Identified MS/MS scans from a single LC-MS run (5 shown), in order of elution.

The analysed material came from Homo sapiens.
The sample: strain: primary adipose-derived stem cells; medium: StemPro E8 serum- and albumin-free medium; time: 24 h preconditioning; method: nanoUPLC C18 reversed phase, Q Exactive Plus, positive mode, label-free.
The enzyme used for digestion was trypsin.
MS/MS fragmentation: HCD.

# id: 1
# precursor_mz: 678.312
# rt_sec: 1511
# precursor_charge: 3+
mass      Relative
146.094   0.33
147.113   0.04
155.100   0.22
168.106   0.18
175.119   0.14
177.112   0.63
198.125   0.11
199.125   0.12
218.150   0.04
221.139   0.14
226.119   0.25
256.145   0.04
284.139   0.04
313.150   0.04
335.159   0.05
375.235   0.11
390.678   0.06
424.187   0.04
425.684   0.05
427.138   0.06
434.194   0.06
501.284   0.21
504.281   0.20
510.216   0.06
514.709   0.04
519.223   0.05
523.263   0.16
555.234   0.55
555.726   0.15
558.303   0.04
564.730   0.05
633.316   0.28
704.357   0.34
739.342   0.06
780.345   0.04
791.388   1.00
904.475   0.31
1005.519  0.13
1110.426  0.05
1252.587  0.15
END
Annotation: 175.119 [y1 +R]; 375.235 [y3 +SI]; 504.281 [y4 +E]; 633.316 [y5 +E]; 704.357 [y6 +A]; 791.388 [y7 +S]; 904.475 [y8 +L]; 1005.519 [y9 +T]; 1252.587 [y11 +SC(cam)]; 739.342 [y13^2+ +PQ]; 555.234 [b4]; 780.345 [b6 +PQ]; 390.678 [b6^2+]; 434.194 [b7^2+ +S]; 564.730 [b9^2+ +C(cam)T]; 425.684 [b7-NH3^2+]; 555.726 [b9-H2O^2+]; 198.125 [int(PQ-CO)]; 226.119 [int(PQ)]; 313.150 [int(PQS)]; 427.138 [int(C(cam)EH)]
Candidate: KC(cam)EHPQSC(cam)TLSAEESIR as its M+1 isotope
Reliability: highly likely
Chemical formula: C81H134N26O31S2
Species: Homo sapiens
Neutral mass: 2031.914 Da (M+1 peak)

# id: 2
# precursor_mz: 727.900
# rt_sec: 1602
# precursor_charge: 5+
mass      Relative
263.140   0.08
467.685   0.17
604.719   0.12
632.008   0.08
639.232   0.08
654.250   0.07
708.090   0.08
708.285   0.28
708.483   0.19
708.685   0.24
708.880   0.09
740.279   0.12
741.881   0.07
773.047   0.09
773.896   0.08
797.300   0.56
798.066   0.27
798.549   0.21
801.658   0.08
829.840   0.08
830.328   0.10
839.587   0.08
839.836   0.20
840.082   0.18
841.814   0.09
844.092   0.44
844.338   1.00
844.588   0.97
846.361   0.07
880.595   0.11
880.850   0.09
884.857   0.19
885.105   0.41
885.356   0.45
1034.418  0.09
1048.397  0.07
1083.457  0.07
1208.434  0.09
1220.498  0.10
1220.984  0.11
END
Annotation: 639.232 [y5]; 740.279 [y6 +T]; 797.300 [y7 +G]; 467.685 [y8^2+ +H]; 1048.397 [y10 +GG]; 1208.434 [y11 +C(cam)]; 604.719 [y11^2+]; 654.250 [y12^2+ +V]; 846.361 [y16^2+]; 263.140 [b2 +VY]
Candidate: VYGKTC(cam)EC(cam)DDRRC(cam)EDLDGVVC(cam)GGHGTC(cam)SC(cam)GR
Reliability: highly likely
Chemical formula: C139H223N49O54S6
Species: Homo sapiens
Neutral mass: 3634.464 Da

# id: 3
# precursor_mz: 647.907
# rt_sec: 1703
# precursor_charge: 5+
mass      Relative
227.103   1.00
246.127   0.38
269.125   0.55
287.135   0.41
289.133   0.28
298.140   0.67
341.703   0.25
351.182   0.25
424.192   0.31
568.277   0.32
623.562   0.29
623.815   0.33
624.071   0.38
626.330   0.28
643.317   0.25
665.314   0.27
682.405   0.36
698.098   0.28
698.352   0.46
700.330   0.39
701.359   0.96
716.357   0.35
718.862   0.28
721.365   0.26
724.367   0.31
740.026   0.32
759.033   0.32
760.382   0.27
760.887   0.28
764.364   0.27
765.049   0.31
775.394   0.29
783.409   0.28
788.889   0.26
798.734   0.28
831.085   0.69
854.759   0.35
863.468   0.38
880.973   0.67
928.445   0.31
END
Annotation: 682.405 [y5]; 341.703 [y5^2+]; 718.862 [y11^2+]; 880.973 [y14^2+ +PVK]; 765.049 [y18^3+]; 798.734 [y19^3+ +T]; 831.085 [y20^3+ +P]; 854.759 [y21^3+ +A]; 298.140 [int(PEA)]
Candidate: EGTC(cam)PEAPTDEC(cam)KPVKWC(cam)ALSHHERLK
Reliability: highly likely
Chemical formula: C137H215N41O44S3
Species: Homo sapiens
Neutral mass: 3234.499 Da

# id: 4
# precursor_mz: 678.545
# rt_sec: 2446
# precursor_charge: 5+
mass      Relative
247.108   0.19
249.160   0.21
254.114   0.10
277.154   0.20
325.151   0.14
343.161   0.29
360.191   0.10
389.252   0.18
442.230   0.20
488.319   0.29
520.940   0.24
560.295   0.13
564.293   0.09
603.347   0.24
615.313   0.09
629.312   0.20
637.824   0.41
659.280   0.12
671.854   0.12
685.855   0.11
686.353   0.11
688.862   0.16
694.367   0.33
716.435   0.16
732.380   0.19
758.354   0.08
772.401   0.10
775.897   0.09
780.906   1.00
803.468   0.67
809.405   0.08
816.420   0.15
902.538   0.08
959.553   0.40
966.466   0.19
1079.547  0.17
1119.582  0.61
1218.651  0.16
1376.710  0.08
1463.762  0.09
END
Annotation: 389.252 [y4]; 488.319 [y5 +V]; 603.347 [y6 +D]; 716.435 [y7 +L]; 803.468 [y8 +S]; 902.538 [y9 +V]; 959.553 [y10 +G]; 1119.582 [y11 +C(cam)]; 560.295 [y11^2+]; 1218.651 [y12 +V]; 1376.710 [y14 +SA]; 688.862 [y14^2+]; 1463.762 [y15 +S]; 732.380 [y15^2+]; 780.906 [y16^2+ +P]; 520.940 [y16^3+]; 816.420 [y17^2+ +A]; 772.401 [y16-NH3^2+]; 249.160 [int(IY-CO)]; 277.154 [int(IY)]; 343.161 [int(APSS)]; 442.230 [int(PSSAV)]
Candidate: (ac)-M(ox)FKGPEKDIEFIYTAPSSAVC(cam)GVSLDVGGKK
Reliability: highly likely
Chemical formula: C151H238N36O48S2
Species: Homo sapiens
Neutral mass: 3387.689 Da

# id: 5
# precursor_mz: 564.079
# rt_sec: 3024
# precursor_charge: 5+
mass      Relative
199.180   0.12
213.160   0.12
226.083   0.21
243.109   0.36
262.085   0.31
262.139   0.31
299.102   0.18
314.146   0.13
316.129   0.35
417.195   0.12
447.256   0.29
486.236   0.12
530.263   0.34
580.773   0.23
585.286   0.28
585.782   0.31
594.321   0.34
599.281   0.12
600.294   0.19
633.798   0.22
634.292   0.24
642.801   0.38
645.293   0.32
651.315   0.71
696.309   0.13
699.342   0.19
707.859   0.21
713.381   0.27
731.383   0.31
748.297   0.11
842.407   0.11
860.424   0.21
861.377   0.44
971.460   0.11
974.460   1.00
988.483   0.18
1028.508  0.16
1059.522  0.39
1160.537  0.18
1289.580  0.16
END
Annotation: 262.139 [y2 +DK]; 447.256 [y4 +GK]; 594.321 [y5 +F]; 731.383 [y6 +H]; 860.424 [y7 +E]; 988.483 [y8 +Q]; 1059.522 [y9 +A]; 530.263 [y9^2+]; 651.315 [y11^2+ +NQ]; 707.859 [y12^2+ +L]; 262.085 [b2 +(carb)-SM]; 748.297 [b7]; 861.377 [b8 +L]; 974.460 [b9 +I]; 1160.537 [b10 +W]; 580.773 [b10^2+]; 1289.580 [b11 +E]; 645.293 [b11^2+]; 842.407 [y7-H2O]; 971.460 [y8-NH3]; 486.236 [y8-NH3^2+]; 585.286 [y10-H2O^2+]; 585.782 [y10-NH3^2+]; 642.801 [y11-NH3^2+]; 699.342 [y12-NH3^2+]; 243.109 [int(NQ)]; 314.146 [int(NQA)]; 316.129 [int(WE)]
Candidate: (carb)-SMGGKEDLIWELLNQAQEHFGKDK
Reliability: almost certain
Chemical formula: C123H190N34O40S
Species: Homo sapiens
Neutral mass: 2815.359 Da